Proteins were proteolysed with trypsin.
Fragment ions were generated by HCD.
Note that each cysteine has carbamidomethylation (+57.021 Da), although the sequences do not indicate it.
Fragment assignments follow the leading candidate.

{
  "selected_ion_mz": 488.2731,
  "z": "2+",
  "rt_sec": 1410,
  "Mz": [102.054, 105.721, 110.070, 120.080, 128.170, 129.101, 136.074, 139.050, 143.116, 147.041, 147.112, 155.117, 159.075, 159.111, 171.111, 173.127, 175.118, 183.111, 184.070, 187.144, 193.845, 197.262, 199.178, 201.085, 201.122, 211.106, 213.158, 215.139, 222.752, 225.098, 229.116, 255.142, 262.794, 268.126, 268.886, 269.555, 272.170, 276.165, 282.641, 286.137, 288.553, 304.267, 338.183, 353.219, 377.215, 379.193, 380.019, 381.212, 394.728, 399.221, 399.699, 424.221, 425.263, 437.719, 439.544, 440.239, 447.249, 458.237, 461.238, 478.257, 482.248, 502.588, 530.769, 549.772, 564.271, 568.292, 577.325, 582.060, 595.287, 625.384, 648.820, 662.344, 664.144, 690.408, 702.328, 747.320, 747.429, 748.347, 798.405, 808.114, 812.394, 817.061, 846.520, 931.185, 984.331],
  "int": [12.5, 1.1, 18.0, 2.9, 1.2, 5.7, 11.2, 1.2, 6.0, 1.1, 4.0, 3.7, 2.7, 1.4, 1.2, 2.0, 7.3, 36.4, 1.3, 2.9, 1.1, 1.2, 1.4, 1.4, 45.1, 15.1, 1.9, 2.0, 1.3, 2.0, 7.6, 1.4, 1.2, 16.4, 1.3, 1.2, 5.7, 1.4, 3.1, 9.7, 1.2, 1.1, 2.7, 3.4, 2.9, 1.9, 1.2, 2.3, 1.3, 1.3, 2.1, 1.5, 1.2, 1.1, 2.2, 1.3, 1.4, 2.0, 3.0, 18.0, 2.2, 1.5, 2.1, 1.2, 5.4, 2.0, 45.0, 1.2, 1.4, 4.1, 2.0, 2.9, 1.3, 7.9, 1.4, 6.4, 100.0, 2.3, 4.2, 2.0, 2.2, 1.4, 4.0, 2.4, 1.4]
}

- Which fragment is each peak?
  175.118 → y1
276.165 → y2
377.215 → y3
478.257 → y4
577.325 → y5
690.408 → y6
747.429 → y7
229.116 → b2
286.137 → b3
399.221 → b4
211.106 → b2-18
268.126 → b3-18
381.212 → b4-18
102.054 → a1
201.122 → a2
143.116 → int(GI-28)
171.111 → int(GI)
213.158 → int(IV)

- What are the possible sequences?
  (ac)-SVGIVTTTR
Confidence: 0.99
Could also be: none in contention

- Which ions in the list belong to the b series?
  b2, b3 and b4.